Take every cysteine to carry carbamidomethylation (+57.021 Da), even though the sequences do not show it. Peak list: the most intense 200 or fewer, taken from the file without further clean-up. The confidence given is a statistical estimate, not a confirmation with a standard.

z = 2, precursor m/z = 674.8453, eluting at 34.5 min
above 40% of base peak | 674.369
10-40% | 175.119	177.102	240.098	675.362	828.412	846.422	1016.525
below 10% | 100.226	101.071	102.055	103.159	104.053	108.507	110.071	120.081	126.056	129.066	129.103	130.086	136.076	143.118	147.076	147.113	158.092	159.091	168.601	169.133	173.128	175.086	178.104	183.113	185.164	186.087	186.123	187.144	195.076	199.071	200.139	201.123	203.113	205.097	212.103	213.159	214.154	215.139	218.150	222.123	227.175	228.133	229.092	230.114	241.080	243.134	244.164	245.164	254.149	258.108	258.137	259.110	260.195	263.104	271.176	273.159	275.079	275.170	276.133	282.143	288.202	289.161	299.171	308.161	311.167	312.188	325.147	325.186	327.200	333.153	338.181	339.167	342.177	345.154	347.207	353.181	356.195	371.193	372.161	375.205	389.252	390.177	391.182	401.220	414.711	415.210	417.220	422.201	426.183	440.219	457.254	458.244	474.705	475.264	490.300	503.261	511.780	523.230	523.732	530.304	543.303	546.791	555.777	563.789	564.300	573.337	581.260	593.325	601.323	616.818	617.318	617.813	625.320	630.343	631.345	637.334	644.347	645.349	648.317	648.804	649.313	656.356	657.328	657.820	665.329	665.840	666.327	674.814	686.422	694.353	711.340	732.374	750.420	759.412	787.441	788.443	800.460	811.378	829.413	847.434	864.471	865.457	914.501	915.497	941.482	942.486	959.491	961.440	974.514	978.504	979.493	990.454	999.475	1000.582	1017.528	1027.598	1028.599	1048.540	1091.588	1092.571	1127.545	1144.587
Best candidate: EQLNNLM(ox)TTLR
How sure: 0.99
Mods: oxidation on M7
Formula: C55H97N17O20S
Precursor error: -4.2 ppm
Share of listed intensity explained: 19%
From protein: Myosin heavy chain, muscle (PSYICH_LOCUS1747, A0A9P0CBR1)
Neutral mass: 1347.676 Da
Annotated peaks:
m/z 101.071: Q immonium
m/z 102.055: a1
m/z 104.053: M immonium
m/z 158.092: y1-NH3
m/z 175.119: y1
m/z 230.114: a2
m/z 240.098: b2-H2O
m/z 241.080: b2-NH3
m/z 258.108: b2
m/z 259.110: b2 13C
m/z 271.176: y2-NH3
m/z 288.202: y2
m/z 342.177: internal-LNN
m/z 353.181: b3-H2O
m/z 356.195: internal-QLN
m/z 371.193: b3
m/z 389.252: y3
m/z 490.300: y4
m/z 573.337: y5-CH4SO
m/z 601.323: y10-H2O++
m/z 637.334: y5
m/z 665.840: prec-H2O++
m/z 686.422: y6-CH4SO
m/z 694.353: b6-H2O
m/z 750.420: y6
m/z 800.460: y7-CH4SO
m/z 914.501: y8-CH4SO
m/z 915.497: y8-CH4SO 13C
m/z 978.504: y8
m/z 1091.588: y9

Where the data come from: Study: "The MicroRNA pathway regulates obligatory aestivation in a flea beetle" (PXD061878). The sample was sourced from Psylliodes chrysocephalus. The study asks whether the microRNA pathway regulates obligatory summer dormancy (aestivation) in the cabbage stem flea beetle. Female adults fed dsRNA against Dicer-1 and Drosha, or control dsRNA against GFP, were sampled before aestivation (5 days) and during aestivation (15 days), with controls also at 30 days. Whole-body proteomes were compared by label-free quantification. Sample details: material: whole body, adult females (pool of 4). enzyme=trypsin. Acquisition: HCD on Q Exactive.